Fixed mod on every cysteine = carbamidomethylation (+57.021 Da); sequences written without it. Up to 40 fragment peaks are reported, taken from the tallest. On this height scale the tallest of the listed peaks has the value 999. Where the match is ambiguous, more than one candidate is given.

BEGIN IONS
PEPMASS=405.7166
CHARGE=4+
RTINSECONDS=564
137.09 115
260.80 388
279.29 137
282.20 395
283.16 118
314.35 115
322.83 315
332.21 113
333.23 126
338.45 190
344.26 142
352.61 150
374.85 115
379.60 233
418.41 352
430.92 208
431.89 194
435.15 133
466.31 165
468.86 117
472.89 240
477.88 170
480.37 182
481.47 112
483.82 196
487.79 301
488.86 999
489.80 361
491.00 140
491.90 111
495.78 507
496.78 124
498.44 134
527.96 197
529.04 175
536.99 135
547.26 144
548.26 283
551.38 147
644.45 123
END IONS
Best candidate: FR(+10)PHQDANPEK(+8)PR(+10)
Confidence: 99%
Calculated monoisotopic mass: 1618.8323 Da; Share of listed intensity explained: 37%; Source protein: Cell surface hyaluronidase CEMIP2 (CEMIP2, Q9UHN6); Precursor neutral mass: 1618.837 Da; Order not fixed by the main ion series: F1-H4, D6-A7, P12-R13
Fragment assignments: 282.20 [y2], 322.83 [y5++], 379.60 [y6++], 418.41 [y3], 472.89 [y8++], 488.86 [b8++], 536.99 [y9++], 547.26 [y4], 548.26 [b4], 644.45 [y5]

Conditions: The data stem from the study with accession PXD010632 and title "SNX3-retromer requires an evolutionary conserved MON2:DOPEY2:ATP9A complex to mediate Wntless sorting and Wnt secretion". Sampled organism(s): Homo sapiens. SILAC-labelled (light/medium/heavy) RPE-1 cells lysed in NP40 buffer; GFP nanotrap immunoisolation; pooled beads eluted in LDS buffer; SDS-PAGE separation; LC-MS/MS on LTQ Orbitrap Velos. Sample details: strain: RPE-1; material: cell lysate; extract: GFP nanotrap immunoprecipitation; silac channels: GFP (light), GFP-SNX3 (medium), GFP-SNX12 (heavy). The protease here was trypsin. Fragmentation by CID; spectra measured on LTQ Orbitrap Velos. Fragments were measured at unit resolution, so match them within 0.5 m/z.